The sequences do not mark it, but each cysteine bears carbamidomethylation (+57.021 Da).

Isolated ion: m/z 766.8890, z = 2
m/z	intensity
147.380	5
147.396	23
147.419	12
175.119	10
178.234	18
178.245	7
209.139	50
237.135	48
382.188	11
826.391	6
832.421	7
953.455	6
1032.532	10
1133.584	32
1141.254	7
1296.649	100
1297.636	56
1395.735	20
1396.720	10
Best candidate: HVYTSLSELQAER, probability 50% / HVYTSLSEIQAER, probability 50%
Precursor neutral mass: 1531.763 Da
Labelled peaks under the best match: 175.119 is y(1) | 209.139 is a(2) | 237.135 is b(2) | 382.188 is b(3)-H2O | 832.421 is y(7) | 1032.532 is y(9) | 1133.584 is y(10) | 1296.649 is y(11) | 1395.735 is y(12)

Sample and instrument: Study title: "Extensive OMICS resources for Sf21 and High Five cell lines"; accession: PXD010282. The study's record names Spodoptera frugiperda and Trichoplusia ni. Sample conditions: strain: High Five; material: cells; extract: tryptic peptides, high pH reversed-phase prefractionated; method: MaxQuant Andromeda peak list, HCD FTMS. Protein cleavage by trypsin. The peak lists were processed by MaxQuant, which moves fragments of known charge to their 1+ m/z.